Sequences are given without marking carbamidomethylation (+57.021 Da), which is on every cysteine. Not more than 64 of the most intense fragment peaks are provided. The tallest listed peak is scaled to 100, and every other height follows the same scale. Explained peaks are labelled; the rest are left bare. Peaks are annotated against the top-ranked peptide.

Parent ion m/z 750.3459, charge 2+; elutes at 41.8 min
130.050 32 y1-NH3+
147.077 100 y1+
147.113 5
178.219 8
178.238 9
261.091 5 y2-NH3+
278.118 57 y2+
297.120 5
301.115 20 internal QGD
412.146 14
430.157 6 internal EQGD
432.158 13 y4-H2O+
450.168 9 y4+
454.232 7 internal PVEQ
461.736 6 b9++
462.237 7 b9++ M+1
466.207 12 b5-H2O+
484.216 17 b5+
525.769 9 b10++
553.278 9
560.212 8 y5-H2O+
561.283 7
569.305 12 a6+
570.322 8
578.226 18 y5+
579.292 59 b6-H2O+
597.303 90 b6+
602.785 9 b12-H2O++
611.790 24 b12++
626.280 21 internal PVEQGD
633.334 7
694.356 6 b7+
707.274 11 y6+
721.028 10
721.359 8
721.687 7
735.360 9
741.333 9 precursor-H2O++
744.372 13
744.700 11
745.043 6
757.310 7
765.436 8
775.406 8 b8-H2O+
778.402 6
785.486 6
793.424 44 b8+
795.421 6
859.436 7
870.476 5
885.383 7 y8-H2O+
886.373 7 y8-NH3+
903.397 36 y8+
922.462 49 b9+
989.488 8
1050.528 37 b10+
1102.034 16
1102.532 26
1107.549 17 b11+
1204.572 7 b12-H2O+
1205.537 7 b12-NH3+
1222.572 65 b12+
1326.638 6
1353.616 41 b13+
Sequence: SGTHTLPVEQGDMQ
Match confidence: 99%
PTMs: none
Chemical formula: C61H98N18O24S
Backbone bonds with an ion: 9 of 13
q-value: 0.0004
Protein: Alpha-2-macroglobulin (A2M, Q7SIH1)
Specificity: one end was not made by the enzyme

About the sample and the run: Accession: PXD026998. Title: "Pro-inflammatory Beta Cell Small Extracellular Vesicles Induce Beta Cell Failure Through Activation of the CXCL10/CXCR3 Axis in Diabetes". Organism of origin: Mus musculus. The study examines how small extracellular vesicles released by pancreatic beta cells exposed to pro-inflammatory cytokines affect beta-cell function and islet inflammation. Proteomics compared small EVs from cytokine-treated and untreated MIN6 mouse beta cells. Sample conditions: strain: MIN6; material: small extracellular vesicles from beta cells. Digestion enzyme: trypsin. Instrument: Orbitrap Fusion Lumos; fragmentation: HCD.